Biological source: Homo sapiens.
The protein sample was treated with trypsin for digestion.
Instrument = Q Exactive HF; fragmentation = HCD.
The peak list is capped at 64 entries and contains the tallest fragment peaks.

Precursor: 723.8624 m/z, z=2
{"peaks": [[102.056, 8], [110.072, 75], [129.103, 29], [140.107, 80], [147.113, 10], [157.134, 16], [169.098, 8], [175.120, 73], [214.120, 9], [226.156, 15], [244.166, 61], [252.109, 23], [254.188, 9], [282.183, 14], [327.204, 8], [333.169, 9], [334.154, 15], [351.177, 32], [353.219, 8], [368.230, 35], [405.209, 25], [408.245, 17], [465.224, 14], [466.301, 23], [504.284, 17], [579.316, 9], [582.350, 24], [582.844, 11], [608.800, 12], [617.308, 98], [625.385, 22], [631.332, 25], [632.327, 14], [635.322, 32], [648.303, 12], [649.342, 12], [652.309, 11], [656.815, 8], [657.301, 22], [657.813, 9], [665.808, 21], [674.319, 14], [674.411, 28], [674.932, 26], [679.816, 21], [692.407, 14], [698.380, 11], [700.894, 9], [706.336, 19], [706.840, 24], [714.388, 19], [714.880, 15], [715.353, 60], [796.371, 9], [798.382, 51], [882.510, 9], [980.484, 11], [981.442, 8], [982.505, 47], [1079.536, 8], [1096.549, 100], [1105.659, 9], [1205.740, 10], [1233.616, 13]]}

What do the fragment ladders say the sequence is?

Precursor m/z 723.8624 at 2+ works out to 1445.710 Da neutral mass.

y-ion series, C-terminus onward, starting at 19.018 (water plus a proton):
y1 175.120: +156.102 = R
y3 405.209: +230.089 = a gap that fits E + T, or M + V (order open)
y4 504.284: +99.075 = V
y5 635.322: +131.038 = M
y6 798.382: +163.060 = Y
y? 982.505: +184.123 = a gap that fits A + L/I (order open)
y? 1096.549: +114.044 = N
y? 1233.616: +137.067 = H
End of the y ladder to MH+: 213.10 = a gap that fits N + V (order open)

Series: b; read from: N-terminus; start: a proton (1.007):
b2 214.120: +213.113 = a gap that fits G + R, or N + V (order open)
b3 351.177: +137.057 = H
b4 465.224: +114.047 = N
b? 649.342: +184.118 = a gap that fits A + L/I (order open)

Putting the steps together: [gap 213.113]HN[gap 184.118]YMV[gap 230.089]R. This is not a full sequence.

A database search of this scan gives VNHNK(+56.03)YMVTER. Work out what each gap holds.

213.113: VN, 213.111 by calculation
184.118: K(+56.03), 184.121 by calculation
230.089: TE, 230.090 by calculation
Whole peptide: calculated 1445.709 Da, measured 1445.710.

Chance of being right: 90%
Assignments: 102.056 = immonium E, 110.072 = immonium H, 175.120 = y1, 214.120 = b2, 252.109 = int NH, 333.169 = b3-H2O, 334.154 = b3-NH3, 351.177 = b3, 405.209 = y3, 465.224 = b4, 504.284 = y4, 608.800 = y9-NH3^2+, 617.308 = y9^2+, 631.332 = b5-H2O, 632.327 = b5-NH3, 635.322 = y5, 649.342 = b5, 665.808 = y10-NH3^2+, 674.319 = y10^2+, 715.353 = precursor-NH3^2+, 798.382 = y6, 982.505 = y7, 1079.536 = y8-NH3, 1096.549 = y8, 1233.616 = y9